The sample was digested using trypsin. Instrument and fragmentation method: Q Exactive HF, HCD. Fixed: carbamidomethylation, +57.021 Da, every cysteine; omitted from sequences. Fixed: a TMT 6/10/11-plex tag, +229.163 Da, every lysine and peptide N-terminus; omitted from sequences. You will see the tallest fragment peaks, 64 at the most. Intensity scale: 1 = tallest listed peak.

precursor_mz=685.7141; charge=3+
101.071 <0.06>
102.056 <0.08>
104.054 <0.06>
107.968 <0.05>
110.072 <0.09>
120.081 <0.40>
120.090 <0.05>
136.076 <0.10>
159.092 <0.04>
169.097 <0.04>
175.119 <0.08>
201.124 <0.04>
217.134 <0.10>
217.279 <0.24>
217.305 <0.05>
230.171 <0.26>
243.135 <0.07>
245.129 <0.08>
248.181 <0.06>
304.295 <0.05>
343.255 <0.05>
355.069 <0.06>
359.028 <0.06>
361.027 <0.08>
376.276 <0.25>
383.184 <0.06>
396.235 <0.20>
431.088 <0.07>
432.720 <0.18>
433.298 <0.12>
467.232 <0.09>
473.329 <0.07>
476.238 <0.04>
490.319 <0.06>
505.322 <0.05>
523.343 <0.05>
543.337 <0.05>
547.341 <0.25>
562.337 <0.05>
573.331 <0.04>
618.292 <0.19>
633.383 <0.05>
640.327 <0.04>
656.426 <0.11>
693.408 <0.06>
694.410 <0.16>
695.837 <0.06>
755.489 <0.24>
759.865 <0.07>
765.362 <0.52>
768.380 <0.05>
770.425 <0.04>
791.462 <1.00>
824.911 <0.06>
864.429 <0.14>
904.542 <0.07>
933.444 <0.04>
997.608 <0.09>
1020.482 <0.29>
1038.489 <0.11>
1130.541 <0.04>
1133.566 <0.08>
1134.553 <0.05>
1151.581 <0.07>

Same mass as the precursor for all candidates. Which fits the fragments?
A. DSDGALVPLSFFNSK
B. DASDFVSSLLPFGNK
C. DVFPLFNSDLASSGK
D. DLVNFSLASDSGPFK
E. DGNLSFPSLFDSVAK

(B)

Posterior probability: 99%
Peak identities: 120.081 is imm(F), 201.124 is internal SL, 217.134 is internal PF-28, 230.171 is cleaved tag, 245.129 is internal PF, 376.276 is y1, 396.235 is y5^2, 490.319 is y2, 547.341 is y3, 618.292 is b4, 694.410 is y4, 765.362 is b5, 791.462 is y5, 864.429 is b6, 904.542 is y6, 933.444 is b7-18, 1020.482 is b8-18, 1038.489 is b8, 1133.566 is b9-18, 1151.581 is b9